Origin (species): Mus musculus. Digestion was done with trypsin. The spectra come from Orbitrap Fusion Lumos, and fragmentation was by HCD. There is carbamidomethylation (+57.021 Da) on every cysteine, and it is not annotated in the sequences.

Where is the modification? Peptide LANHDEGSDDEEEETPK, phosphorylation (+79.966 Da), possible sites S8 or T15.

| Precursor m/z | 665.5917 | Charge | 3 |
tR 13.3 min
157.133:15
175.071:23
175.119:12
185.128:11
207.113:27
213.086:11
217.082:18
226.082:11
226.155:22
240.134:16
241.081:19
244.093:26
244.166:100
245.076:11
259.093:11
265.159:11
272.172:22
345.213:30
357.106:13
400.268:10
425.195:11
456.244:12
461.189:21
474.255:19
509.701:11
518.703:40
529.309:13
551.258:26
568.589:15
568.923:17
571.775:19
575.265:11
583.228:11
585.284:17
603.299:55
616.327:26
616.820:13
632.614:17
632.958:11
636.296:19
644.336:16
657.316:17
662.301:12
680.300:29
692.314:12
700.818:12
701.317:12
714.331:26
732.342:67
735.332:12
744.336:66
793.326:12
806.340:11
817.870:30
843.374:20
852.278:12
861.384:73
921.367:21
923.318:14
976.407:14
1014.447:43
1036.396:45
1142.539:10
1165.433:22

y5 at 603.299, y6 at 732.342 and y7 at 861.384 can be explained by S8 but not by T15. LANHDEGS(ph)DDEEEETPK, modified at S8.

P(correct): 0.99
Matched peaks: 244.166 (y2), 345.213 (y3), 474.255 (y4), 603.299 (y5), 732.342 (y6), 861.384 (y7), 976.407 (y8), 185.128 (b2), 551.258 (b5), 680.300 (b6), 226.155 (y2-H2O), 456.244 (y4-H2O), 585.284 (y5-H2O), 714.331 (y6-H2O), 843.374 (y7-H2O), 806.340 (b8-H3PO4), 921.367 (b9-H3PO4), 461.189 (b9-H3PO4^2+), 1036.396 (b10-H3PO4), 518.703 (b10-H3PO4^2+), 1165.433 (b11-H3PO4), 583.228 (b11-H3PO4^2+), 157.133 (a2), 217.082 (internal DE-CO), 241.081 (internal EE-H2O), 245.076 (internal DE), 259.093 (internal EE)